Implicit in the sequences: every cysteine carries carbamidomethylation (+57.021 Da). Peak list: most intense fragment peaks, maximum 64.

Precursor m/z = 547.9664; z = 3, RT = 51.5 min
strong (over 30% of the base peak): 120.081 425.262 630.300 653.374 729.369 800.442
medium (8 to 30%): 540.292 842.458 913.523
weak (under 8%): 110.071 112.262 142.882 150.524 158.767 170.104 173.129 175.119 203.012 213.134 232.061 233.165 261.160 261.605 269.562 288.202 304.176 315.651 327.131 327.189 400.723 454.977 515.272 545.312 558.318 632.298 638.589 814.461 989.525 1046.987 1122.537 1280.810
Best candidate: RFPNDVLFLDHIR
Certainty: 99%
PTMs: none; Molecular formula: C76H116N22O19; Theoretical neutral mass: 1640.8787 Da; Intensity explained: 89%; Backbone bonds with an ion: 10 of 12; Protein's organism: Homo sapiens; Residues whose order the peaks leave open: R1-F2, P3-N4
Labelled peaks: y1 (175.119) | y2 (288.202) | y3 (425.262) | y3++ (213.134) | y4 (540.292) | y5 (653.374) | y5++ (327.189) | y6 (800.442) | y6++ (400.723) | y7 (913.523) | b2 (304.176) | b4 (515.272) | b5 (630.300) | b5++ (315.651) | b6 (729.369) | b7 (842.458) | b8 (989.525) | a7 (814.461) | int. LF-CO (233.165) | int. LF (261.160) | int. PND (327.131) | imm H (110.071) | imm F (120.081)

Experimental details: Organism of origin: Homo sapiens. Fragmentation technique: HCD.